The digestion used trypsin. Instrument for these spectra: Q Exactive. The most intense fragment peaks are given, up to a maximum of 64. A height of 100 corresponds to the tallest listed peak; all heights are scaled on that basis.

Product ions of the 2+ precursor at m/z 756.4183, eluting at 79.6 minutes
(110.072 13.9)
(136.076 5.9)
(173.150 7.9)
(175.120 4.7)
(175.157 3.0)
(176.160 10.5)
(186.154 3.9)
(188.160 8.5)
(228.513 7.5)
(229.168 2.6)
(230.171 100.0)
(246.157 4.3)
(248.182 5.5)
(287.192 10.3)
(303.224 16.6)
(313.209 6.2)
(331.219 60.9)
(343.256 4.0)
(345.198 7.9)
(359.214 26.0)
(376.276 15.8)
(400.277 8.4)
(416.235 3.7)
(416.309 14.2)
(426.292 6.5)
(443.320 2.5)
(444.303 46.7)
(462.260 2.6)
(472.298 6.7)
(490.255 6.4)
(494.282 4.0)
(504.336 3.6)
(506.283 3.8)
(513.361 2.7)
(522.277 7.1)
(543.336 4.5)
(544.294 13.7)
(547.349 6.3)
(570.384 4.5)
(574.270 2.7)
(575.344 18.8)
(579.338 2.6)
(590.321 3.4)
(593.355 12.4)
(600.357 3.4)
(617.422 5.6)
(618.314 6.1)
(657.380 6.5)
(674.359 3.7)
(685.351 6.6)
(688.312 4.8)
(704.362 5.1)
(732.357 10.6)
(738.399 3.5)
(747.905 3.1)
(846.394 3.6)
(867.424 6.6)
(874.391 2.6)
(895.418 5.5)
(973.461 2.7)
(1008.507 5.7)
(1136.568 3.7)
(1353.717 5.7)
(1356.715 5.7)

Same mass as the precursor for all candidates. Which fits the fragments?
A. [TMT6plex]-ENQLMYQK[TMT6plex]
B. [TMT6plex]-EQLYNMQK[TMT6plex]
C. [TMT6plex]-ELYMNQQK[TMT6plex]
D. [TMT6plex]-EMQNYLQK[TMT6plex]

D fits best. Matching b and y ions: 5 for A, 6 for B, 6 for C and 10 for D.

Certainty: 99%
Fragment matches: 136.076 Imm-Y; 230.171 tag ion; 331.219 a1; 359.214 b1; 376.276 y1; 462.260 a2; 490.255 b2; 504.336 y2; 590.321 a3; 617.422 y3; 618.314 b3; 704.362 a4; 732.357 b4; 747.905 prec-NH3^2+; 867.424 a5; 895.418 b5; 1008.507 b6; 1136.568 b7